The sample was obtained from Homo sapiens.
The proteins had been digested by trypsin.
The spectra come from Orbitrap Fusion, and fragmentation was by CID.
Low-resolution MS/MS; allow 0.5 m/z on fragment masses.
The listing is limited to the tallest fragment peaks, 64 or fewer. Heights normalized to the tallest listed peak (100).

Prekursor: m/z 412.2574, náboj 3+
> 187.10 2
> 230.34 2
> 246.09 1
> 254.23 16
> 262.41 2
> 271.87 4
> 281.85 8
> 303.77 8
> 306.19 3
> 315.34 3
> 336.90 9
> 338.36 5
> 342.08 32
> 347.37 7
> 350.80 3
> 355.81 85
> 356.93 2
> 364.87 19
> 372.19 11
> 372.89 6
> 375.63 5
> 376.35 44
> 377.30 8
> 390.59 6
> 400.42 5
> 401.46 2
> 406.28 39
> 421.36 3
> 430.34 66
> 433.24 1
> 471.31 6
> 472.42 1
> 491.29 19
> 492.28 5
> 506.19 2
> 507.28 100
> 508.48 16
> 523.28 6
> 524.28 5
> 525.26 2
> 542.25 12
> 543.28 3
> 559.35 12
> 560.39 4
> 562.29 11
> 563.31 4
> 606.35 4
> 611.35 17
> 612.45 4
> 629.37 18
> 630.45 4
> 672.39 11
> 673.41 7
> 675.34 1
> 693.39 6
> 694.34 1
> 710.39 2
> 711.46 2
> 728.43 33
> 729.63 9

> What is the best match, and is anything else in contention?
* (+229.16)-QIASVMK(+229.16) 99%

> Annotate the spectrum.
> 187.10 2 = ?
> 230.34 2 = ?
> 246.09 1 = ?
> 254.23 16 = y2(2+)
> 262.41 2 = ?
> 271.87 4 = ?
> 281.85 8 = ?
> 303.77 8 = y3(2+)
> 306.19 3 = b4-H2O(2+)
> 315.34 3 = b4(2+)
> 336.90 9 = ?
> 338.36 5 = ?
> 342.08 32 = ?
> 347.37 7 = y4(2+)
> 350.80 3 = ?
> 355.81 85 = b5-H2O(2+)
> 356.93 2 = ?
> 364.87 19 = b5(2+)
> 372.19 11 = ?
> 372.89 6 = ?
> 375.63 5 = ?
> 376.35 44 = y1
> 377.30 8 = y1 13C
> 390.59 6 = ?
> 400.42 5 = ?
> 401.46 2 = ?
> 406.28 39 = parent-H2O(3+)
> 421.36 3 = ?
> 430.34 66 = b6(2+)
> 433.24 1 = ?
> 471.31 6 = b2
> 472.42 1 = b2 13C
> 491.29 19 = ?
> 492.28 5 = ?
> 506.19 2 = ?
> 507.28 100 = y2
> 508.48 16 = ?
> 523.28 6 = ?
> 524.28 5 = ?
> 525.26 2 = ?
> 542.25 12 = b3
> 543.28 3 = b3 13C
> 559.35 12 = ?
> 560.39 4 = ?
> 562.29 11 = ?
> 563.31 4 = ?
> 606.35 4 = y3
> 611.35 17 = b4-H2O
> 612.45 4 = b4-H2O 13C
> 629.37 18 = b4
> 630.45 4 = b4 13C
> 672.39 11 = ?
> 673.41 7 = ?
> 675.34 1 = ?
> 693.39 6 = y4
> 694.34 1 = y4 13C
> 710.39 2 = b5-H2O
> 711.46 2 = ?
> 728.43 33 = b5
> 729.63 9 = ?

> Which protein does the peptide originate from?
Aspartate aminotransferase, cytoplasmic (GOT1, P17174), residues 208 to 214.

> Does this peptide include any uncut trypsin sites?
None present.

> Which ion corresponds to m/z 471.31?
The ion b2 accounts for m/z 471.31: the first 2 residues (QI), charge 1+.

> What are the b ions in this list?
b2, b3, b4, b5 and b6.